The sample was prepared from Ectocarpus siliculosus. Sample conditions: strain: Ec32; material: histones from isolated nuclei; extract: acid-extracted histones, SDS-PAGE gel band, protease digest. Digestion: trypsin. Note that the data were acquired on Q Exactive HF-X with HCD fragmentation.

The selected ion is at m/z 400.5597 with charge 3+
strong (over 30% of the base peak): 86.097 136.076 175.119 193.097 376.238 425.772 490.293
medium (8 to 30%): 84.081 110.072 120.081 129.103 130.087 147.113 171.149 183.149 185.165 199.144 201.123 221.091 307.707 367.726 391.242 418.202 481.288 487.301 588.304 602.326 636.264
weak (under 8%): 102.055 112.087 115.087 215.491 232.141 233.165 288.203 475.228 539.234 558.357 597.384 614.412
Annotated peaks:
- 175.119: y1+ +R
- 614.412: y5+
- 307.707: y5++
- 376.238: y6++ +H
- 425.772: y7++ +V
- 490.293: y8++ +E
- 221.091: b2+ +GY
- 597.384: y5-NH3+
- 367.726: y6-NH3++
- 481.288: y8-H2O++
- 193.097: a2+
- 86.097: imm L/I
- 102.055: imm E
- 110.072: imm H
- 112.087: imm R-NH3
- 136.076: imm Y
Leading candidate: GYEVHGIIRR
Chance of being right: 99%
Elemental formula: C53H86N18O14 | Calculated monoisotopic mass: 1198.6571 Da | Intensity explained: 67% | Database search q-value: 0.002 | Precursor neutral mass: 1198.657 Da | Order not fixed by the main ion series: G1-Y2, G6-R9